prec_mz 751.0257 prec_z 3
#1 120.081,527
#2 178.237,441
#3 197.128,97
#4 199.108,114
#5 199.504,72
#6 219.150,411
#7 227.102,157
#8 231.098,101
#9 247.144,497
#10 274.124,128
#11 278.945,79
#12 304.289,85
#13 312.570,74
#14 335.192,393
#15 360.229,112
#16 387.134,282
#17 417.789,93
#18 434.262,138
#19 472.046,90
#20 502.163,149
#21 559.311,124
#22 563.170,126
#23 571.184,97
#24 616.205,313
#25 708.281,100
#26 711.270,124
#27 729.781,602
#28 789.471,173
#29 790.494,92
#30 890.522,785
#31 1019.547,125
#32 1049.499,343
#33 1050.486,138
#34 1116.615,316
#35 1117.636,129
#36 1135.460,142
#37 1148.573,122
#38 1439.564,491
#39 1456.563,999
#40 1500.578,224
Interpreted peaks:
120.081 → imm(F)
219.150 → a2
247.144 → b2
335.192 → y3
360.229 → b3
387.134 → int. C(+57.02)PE
434.262 → y4
502.163 → int. PEC(+57.02)D
616.205 → int. PEC(+57.02)DN
789.471 → y7
890.522 → y8
1116.615 → y10
1135.460 → b9
Peptide candidates:
1. FVLC(+57.02)PEC(+57.02)DNPETELIVSTK: fairly high, 90%
Elemental formula: C97H155N23O34S2
Calculated mass: 2250.0548 Da
Error: +0.2 ppm
Matched intensity: 44%
Bond coverage: 7 of 18
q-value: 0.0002
Neutral mass: 2250.055 Da

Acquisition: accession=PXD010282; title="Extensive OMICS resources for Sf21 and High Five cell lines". The study covers Spodoptera frugiperda and Trichoplusia ni. The sample: strain: High Five; material: cells; extract: tryptic peptides, high pH reversed-phase prefractionated; method: MaxQuant Andromeda peak list, HCD FTMS. Proteins were cut into peptides with trypsin. Fragment m/z values are singly charged equivalents where a charge could be assigned, and as recorded otherwise.